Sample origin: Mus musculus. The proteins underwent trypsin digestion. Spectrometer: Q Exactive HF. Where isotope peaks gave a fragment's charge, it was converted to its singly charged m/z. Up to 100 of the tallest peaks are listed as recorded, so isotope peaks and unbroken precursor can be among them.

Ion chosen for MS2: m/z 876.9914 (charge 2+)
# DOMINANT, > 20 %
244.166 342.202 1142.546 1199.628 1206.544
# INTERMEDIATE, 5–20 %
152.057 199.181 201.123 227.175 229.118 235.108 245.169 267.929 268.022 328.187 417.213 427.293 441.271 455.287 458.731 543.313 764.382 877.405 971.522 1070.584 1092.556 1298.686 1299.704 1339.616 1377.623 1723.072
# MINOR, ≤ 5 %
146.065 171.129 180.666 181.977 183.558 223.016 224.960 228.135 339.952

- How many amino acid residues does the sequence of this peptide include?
  The peptide has 16 residues.

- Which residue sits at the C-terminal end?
  Lysine, K.

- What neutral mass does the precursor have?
  Computed: 1751.968 Da. Method: (m/z − 1.00728) × 2.

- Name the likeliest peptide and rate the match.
  LLDLVEVNNSILADPK
Certainty: very strong
Alternative assignments: n/a

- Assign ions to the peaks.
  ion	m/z
a2	199.181
int SI	201.123
b2	227.175
int LD	229.118
y2	244.166
y2 13C	245.169
int DLV	328.187
b3	342.202
a4	427.293
int LDLV	441.271
b4	455.287
y5	543.313
y9	971.522
y10	1070.584
y11	1199.628
y12	1298.686

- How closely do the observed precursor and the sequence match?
  A theoretical m/z of 876.9907 puts the error at +0.8 ppm.

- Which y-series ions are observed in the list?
  y2, y5, y9, y10, y11 and y12.

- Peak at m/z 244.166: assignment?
  Identity of m/z 244.166: y2 - the last 2 residues (PK), charge 1+.